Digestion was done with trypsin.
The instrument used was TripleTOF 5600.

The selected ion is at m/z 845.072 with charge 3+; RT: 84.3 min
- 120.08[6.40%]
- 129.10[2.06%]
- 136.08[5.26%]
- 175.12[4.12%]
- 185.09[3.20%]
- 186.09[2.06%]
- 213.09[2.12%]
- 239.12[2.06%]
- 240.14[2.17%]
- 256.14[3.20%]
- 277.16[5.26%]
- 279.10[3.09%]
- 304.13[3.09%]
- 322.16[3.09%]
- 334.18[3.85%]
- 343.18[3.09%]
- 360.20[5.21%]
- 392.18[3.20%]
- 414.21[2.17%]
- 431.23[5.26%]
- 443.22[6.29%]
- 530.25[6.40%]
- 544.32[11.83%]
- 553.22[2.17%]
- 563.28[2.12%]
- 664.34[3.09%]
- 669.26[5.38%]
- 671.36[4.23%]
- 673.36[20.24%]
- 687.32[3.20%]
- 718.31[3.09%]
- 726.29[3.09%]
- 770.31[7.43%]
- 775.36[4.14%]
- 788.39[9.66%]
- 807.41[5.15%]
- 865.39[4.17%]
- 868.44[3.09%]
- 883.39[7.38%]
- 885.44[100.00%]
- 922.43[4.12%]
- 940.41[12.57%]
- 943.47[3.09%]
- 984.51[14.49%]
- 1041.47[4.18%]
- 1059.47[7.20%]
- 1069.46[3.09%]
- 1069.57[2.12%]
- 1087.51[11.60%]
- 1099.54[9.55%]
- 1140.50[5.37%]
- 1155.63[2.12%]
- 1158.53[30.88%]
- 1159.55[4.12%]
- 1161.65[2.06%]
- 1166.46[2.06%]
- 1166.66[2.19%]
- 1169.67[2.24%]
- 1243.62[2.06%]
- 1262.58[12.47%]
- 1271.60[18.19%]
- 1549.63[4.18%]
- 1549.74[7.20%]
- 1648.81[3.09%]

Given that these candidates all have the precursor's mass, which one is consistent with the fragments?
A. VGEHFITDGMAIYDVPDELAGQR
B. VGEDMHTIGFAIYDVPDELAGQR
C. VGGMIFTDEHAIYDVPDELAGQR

VGEDMHTIGFAIYDVPDELAGQR, candidate B.

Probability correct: 99%
Annotation:
m/z 129.10: a2
m/z 136.08: immonium Y
m/z 175.12: y1
m/z 185.09: internal-PD-CO
m/z 213.09: internal-PD
m/z 239.12: internal-HT
m/z 360.20: y3
m/z 392.18: internal-IYD
m/z 414.21: y4-NH3
m/z 431.23: y4
m/z 443.22: y8²⁺
m/z 544.32: y5
m/z 669.26: b6
m/z 673.36: y6
m/z 770.31: b7
m/z 775.36: b14²⁺
m/z 788.39: y7
m/z 865.39: b8-H2O
m/z 883.39: b8
m/z 885.44: y8
m/z 940.41: b9
m/z 984.51: y9
m/z 1087.51: b20²⁺
m/z 1099.54: y10
m/z 1140.50: b11-H2O
m/z 1158.53: b11
m/z 1262.58: y11
m/z 1271.60: b12